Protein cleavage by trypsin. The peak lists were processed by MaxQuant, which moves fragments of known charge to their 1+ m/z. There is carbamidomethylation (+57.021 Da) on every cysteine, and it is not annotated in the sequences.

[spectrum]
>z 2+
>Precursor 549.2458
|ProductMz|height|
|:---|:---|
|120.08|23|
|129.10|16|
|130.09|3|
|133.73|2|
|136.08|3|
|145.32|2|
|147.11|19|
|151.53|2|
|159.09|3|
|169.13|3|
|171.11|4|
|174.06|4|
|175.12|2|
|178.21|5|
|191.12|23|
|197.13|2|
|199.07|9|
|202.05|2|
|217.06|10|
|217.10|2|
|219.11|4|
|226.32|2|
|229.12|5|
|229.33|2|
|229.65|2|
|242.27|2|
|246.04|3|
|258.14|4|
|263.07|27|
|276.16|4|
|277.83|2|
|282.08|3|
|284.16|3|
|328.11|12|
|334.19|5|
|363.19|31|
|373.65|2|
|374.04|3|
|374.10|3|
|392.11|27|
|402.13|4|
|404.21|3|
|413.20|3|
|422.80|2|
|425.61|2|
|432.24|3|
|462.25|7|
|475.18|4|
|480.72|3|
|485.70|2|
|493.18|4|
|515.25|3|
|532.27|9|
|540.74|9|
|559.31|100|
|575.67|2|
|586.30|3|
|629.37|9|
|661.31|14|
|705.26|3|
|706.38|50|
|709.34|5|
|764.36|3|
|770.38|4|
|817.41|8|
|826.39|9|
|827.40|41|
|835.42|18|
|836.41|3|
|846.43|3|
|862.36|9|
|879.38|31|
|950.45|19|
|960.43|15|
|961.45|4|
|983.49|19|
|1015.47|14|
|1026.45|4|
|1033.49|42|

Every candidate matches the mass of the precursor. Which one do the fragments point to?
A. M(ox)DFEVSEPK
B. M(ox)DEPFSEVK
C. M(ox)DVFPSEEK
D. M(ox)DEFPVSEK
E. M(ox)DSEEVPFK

The answer is D, M(ox)DEFPVSEK.

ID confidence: very high, 99%
Fragment assignments:
  559.31 y5
  706.38 y6
  363.19 y3
  263.07 b2
  392.11 b3
  120.08 immonium F
  950.45 y8
  147.11 y1
  835.42 y7
  129.10 y1-H2O
  328.11 b3-CH4SO
  199.07 b2-CH4SO
  540.74 precursor-NH3++
  817.41 y7-H2O
  462.25 y4
  475.18 b4-CH4SO
  276.16 y2
  258.14 y2-H2O
  413.20 int. PVSE
  130.09 y1-NH3
  374.10 b3-H2O
  169.13 int. PV-CO
  284.16 int. PVS
  197.13 int. PV